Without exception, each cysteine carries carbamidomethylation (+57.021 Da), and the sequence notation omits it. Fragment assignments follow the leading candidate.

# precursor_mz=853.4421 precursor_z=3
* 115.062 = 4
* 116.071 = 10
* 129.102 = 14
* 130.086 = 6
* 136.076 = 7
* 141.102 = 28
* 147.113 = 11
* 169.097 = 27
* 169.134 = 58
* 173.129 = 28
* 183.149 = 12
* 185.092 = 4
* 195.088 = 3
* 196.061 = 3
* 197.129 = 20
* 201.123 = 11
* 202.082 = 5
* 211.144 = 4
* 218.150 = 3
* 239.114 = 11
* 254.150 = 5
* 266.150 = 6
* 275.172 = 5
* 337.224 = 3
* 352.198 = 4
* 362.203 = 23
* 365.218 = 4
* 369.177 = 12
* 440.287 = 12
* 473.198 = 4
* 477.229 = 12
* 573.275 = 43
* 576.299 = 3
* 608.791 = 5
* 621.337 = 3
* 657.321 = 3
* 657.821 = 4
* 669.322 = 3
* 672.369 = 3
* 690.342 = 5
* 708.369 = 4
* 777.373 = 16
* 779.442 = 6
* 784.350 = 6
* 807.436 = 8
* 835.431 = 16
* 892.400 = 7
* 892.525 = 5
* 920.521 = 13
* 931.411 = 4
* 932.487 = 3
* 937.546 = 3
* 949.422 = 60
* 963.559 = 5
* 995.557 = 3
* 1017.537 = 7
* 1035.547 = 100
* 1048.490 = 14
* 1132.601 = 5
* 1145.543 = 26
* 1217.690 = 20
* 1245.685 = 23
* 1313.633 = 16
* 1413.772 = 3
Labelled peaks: 147.113 [y1 +K], 218.150 [y2 +A], 275.172 [y3 +G], 362.203 [y4 +S], 477.229 [y5 +D], 576.299 [y6 +V], 690.342 [y7 +N], 777.373 [y8 +S], 892.400 [y9 +D], 949.422 [y10 +G], 1048.490 [y11 +V], 1145.543 [y12 +P], 573.275 [y12^2], 608.791 [y13^2 +A], 1313.633 [y14 +P], 657.321 [y14^2], 201.123 [b2 +SI], 621.337 [b5 +YTR], 708.369 [b6 +S], 807.436 [b7 +V], 920.521 [b8 +I], 1035.547 [b9 +D], 1132.601 [b10 +P], 1245.685 [b11 +I], 1413.772 [b13 +PA], 129.102 [y1-18], 130.086 [y1-17], 931.411 [y10-18], 1017.537 [b9-18], 173.129 [a2], 779.442 [a7], 892.525 [a8], 1217.690 [a11], 141.102 [internal-PA-28], 169.097 [internal-PA], 169.134 [internal-PV-28], 183.149 [internal-PI-28], 197.129 [internal-PV], 202.082 [internal-SN], 211.144 [internal-PI], 254.150 [internal-PVG], 266.150 [internal-PAP], 365.218 [internal-PAPV], 369.177 [internal-PVGD], 136.076 [Y immonium], 657.821 [y14^2 iso1]
Top hit: SIYTRSVIDPIPAPVGDSNVDSGAK
Match confidence: 99%
Not ruled out: none
Formula: C111H180N30O39 | Bonds covered: 21 of 24 | Protein: Serine/threonine-protein kinase PAK 2 (Pak2, Q8CIN4) | Location: 192-216

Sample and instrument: In terms of species, the sample is from Mus musculus. Conditions of this sample: fraction: SAX fraction pH 11. Enzyme used for proteolysis: trypsin. Ion dissociation was performed by HCD.